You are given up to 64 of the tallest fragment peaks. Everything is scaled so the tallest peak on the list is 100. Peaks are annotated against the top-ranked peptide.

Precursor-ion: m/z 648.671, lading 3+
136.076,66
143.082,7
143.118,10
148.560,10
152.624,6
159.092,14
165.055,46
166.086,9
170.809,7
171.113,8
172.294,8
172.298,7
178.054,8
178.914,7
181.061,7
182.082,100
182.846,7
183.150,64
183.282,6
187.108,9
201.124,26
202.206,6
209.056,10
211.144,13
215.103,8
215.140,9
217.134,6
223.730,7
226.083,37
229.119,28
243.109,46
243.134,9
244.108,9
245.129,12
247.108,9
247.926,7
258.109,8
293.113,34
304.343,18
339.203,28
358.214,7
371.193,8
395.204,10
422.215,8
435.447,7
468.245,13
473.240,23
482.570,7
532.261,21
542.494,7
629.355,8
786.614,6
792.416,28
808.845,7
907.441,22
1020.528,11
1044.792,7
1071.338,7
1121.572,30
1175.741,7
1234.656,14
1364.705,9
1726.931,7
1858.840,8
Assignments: 395.204 = y(3); 532.261 = y(4); 792.416 = y(6); 907.441 = y(7); 1020.528 = y(8); 1121.572 = y(9); 1234.656 = y(10); 243.109 = b(2); 226.083 = b(2)-NH3; 339.203 = QPI internal; 371.193 = IQE internal; 468.245 = PIQE internal; 136.076 = Y immonium
Proposed peptides:
1. NQPIQELTLDFIHGYR	confident, 99%
PTMs: none | Molecular formula: C88H134N24O26 | Theoretical neutral mass: 1942.9901 Da | Intensity explained: 33% | Bond coverage: 8 of 15 | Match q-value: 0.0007 | Measured neutral mass: 1942.991 Da | Order not shown by the fragments: N1-Q2, P3-E6, F11-I12, G14-R16

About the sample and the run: Protease used: trypsin. Source instrument: Q Exactive.